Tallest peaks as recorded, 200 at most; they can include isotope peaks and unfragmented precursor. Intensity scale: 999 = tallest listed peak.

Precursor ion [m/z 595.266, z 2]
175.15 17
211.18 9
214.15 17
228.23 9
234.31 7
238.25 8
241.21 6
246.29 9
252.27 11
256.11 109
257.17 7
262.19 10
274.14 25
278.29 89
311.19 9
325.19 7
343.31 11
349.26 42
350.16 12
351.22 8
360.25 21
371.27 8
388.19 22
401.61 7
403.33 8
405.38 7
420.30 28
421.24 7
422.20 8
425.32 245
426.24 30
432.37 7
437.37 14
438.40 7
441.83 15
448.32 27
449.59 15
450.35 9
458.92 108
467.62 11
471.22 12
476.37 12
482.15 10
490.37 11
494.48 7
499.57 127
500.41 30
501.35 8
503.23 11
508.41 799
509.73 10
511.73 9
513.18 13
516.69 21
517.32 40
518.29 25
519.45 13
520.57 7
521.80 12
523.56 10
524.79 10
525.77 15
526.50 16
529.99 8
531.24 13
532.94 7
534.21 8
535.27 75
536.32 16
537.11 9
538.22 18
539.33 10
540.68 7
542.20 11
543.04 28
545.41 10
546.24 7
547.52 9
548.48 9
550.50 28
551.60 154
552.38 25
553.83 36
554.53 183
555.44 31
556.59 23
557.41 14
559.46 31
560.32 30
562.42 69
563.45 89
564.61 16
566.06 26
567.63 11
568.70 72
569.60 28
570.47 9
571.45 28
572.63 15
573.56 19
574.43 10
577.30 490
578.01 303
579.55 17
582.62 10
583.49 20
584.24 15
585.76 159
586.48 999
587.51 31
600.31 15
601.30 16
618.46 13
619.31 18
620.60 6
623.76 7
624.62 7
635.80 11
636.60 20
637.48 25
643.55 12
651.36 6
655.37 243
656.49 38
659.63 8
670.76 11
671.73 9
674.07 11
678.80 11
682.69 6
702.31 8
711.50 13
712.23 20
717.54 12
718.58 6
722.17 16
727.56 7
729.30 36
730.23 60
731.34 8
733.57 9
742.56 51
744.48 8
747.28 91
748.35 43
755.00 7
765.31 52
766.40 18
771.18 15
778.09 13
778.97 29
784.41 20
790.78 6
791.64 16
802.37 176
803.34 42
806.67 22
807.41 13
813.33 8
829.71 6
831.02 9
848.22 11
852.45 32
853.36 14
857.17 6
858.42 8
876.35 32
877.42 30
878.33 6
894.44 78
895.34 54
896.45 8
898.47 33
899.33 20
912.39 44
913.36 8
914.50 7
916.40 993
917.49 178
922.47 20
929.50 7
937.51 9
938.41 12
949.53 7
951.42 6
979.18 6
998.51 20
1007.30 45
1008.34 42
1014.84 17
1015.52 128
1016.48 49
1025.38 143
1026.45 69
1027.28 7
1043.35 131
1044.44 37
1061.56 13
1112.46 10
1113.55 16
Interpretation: SSVNM(+15.99)TEFMK (99%)
Modifications: oxidation on M5
Chemical formula: C49H80N12O18S2
Theoretical neutral mass: 1188.5155 Da
Bond coverage: 7 of 9
Order not shown by the fragments: T6-E7
Annotated peaks: 256.11 [b3-H2O] | 274.14 [b3] | 278.29 [y2] | 360.25 [a4] | 388.19 [b4] | 425.32 [y3] | 426.24 [y3+i] | 458.92 [y7²⁺] | 508.41 [y8²⁺] | 517.32 [b5-H2O] | 535.27 [b5] | 536.32 [b5+i] | 586.48 [p-H2O²⁺] | 655.37 [y5] | 656.49 [y5+i] | 747.28 [b7-H2O] | 765.31 [b7] | 766.40 [b7+i] | 802.37 [y6] | 803.34 [y6+i] | 894.44 [b8-H2O] | 898.47 [y7-H2O] | 912.39 [b8] | 913.36 [b8+i] | 916.40 [y7] | 917.49 [y7+i] | 998.51 [y8-NH3] | 1015.52 [y8] | 1016.48 [y8+i] | 1025.38 [b9-H2O] | 1043.35 [b9] | 1044.44 [b9+i]

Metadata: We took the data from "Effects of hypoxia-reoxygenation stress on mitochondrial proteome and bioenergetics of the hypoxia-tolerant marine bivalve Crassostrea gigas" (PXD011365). Sample: Magallana gigas. Proteins were digested with trypsin. Dissociation method: CID. Fragments were measured at unit resolution, so match them within 0.5 m/z.